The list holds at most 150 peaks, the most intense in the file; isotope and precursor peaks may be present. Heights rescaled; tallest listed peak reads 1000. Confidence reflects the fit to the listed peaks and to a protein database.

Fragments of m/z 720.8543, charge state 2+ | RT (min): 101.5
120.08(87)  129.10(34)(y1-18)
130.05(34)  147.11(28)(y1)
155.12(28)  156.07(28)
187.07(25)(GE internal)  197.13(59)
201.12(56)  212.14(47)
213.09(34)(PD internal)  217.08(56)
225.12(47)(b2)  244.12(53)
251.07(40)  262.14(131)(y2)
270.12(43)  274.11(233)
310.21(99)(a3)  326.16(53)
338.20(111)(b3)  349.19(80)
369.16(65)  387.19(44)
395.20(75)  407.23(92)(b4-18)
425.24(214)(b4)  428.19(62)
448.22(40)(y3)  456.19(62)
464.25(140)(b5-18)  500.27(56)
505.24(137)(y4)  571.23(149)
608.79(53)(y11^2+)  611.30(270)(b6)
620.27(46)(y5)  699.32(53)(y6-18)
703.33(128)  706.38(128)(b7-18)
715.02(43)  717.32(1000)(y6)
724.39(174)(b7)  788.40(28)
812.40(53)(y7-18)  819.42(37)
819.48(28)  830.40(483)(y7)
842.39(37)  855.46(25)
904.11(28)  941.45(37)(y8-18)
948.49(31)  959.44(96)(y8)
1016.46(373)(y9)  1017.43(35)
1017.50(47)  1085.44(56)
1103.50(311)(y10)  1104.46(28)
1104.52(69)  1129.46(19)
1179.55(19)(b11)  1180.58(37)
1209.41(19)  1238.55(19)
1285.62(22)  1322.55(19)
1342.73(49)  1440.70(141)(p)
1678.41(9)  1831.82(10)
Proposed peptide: [Gln->pyro-Glu]-QLISGELPDGWDK
Certainty: almost certain
Lower-ranked matches: n/a
Modified residues: cyclisation to pyroglutamate on the N-terminus | Mass error: +0.5 ppm | Cleavages seen: 11 of 12 | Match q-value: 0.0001 | Order not shown by the fragments: Q1-L2

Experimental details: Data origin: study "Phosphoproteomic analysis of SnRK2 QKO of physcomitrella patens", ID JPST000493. Sample details: organism: Physcomitrella patens. The digest was prepared with trypsin. Instrument = TripleTOF 5600.